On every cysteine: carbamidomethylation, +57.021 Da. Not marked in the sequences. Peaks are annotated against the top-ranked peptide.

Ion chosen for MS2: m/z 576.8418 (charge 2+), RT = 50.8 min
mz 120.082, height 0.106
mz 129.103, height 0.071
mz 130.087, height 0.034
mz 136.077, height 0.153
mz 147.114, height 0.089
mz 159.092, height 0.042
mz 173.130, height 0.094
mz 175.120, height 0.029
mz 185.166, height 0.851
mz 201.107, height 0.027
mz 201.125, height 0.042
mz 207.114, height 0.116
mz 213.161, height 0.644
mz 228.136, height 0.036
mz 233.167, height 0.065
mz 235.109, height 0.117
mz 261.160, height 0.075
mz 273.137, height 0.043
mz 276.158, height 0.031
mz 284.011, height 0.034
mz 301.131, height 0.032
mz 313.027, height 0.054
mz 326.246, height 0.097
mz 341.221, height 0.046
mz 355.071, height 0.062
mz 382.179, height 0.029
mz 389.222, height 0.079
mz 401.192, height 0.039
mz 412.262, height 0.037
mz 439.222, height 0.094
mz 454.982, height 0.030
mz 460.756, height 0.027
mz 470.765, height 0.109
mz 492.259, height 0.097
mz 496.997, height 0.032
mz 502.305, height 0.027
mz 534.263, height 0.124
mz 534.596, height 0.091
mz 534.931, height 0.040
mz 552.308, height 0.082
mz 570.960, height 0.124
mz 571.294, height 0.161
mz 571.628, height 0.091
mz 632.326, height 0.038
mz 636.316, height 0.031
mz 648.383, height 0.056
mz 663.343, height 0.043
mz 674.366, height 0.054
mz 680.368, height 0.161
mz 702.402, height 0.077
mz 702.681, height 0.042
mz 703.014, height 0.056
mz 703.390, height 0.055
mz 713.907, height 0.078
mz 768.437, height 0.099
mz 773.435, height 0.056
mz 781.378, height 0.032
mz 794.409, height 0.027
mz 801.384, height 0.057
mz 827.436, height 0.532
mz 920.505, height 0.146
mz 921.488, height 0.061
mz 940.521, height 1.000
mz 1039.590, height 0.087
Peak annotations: 940.521 [y7], 185.166 [a2], 213.161 [b2], 827.436 [y6], 680.368 [y5], 136.077 [imm Y], 534.263 [int. QLYE], 470.765 [y7^2], 120.082 [imm F], 326.246 [b3], 439.222 [y3], 147.114 [y1], 1039.590 [y8], 552.308 [y4], 389.222 [int. IFQ], 261.160 [int. IF], 129.103 [y1-H2O], 233.167 [int. IF-CO], 663.343 [y5-NH3], 130.087 [y1-NH3], 276.158 [y2], 502.305 [int. IFQL]
Sequence: LVIFQLYEK
Confidence in the match: 0.99
Chemical formula: C57H89N11O14; Monoisotopic mass: 1151.6590 Da; Mass error: +8.7 ppm; Protein match: Plastin-2 (LCP1, P13796); Residues: 424-432; Species: Homo sapiens; Neutral mass: 1151.669 Da

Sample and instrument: The sample originates from Homo sapiens. For these spectra the fragmentation method was HCD.